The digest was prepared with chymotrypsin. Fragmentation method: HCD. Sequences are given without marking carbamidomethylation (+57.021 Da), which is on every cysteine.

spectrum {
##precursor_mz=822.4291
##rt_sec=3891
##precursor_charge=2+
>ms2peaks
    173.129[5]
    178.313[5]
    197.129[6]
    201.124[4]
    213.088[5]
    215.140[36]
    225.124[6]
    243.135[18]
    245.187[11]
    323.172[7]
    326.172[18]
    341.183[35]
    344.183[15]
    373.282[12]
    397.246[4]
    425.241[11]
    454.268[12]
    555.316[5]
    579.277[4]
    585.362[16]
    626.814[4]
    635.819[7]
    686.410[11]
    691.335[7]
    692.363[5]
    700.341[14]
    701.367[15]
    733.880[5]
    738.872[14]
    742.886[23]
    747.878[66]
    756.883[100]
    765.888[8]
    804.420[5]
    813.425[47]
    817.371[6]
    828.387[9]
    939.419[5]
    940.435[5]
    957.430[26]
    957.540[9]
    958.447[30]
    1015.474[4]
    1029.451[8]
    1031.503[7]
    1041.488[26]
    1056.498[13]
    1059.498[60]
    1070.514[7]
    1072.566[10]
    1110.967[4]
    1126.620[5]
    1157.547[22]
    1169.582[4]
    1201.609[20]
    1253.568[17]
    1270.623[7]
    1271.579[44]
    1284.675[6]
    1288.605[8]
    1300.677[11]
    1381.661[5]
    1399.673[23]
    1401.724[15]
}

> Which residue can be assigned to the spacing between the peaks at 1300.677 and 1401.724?
The separation is 101.047, consistent with threonine (T) at residue mass 101.048.

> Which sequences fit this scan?
ELTVEDRDTPDKLL
Reliability: 0.99

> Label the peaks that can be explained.
y2 +LL = 245.187, y3 +K = 373.282, y5 +PD = 585.362, y6 +T = 686.410, y8 +RD = 957.540, y9 +D = 1072.566, y10 +E = 1201.609, y11 +V = 1300.677, y12 +T = 1401.724, y12 2+ = 701.367, b2 +EL = 243.135, b3 +T = 344.183, b8 = 958.447, b9 +T = 1059.498, b11 +PD = 1271.579, b12 +K = 1399.673, b12 2+ = 700.341, b13 2+ +L = 756.883, y12-H2O 2+ = 692.363, b2-H2O = 225.124, b3-H2O = 326.172, b4-H2O = 425.241, b8-H2O = 940.435, b9-H2O = 1041.488, b11-H2O = 1253.568, b12-H2O = 1381.661, b12-H2O 2+ = 691.335, b13-H2O 2+ = 747.878, a2 = 215.140, a9 = 1031.503, p-H2O 2+ = 813.425, internal-TV-CO = 173.129, internal-TV = 201.124, internal-PD = 213.088, internal-PDK = 341.183, internal-PDKL = 454.268

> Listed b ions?
b2, b3, b8, b9, b11, b12 and b13.

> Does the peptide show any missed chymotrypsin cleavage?
Yes; the enzyme missed 2, after L2 and L13.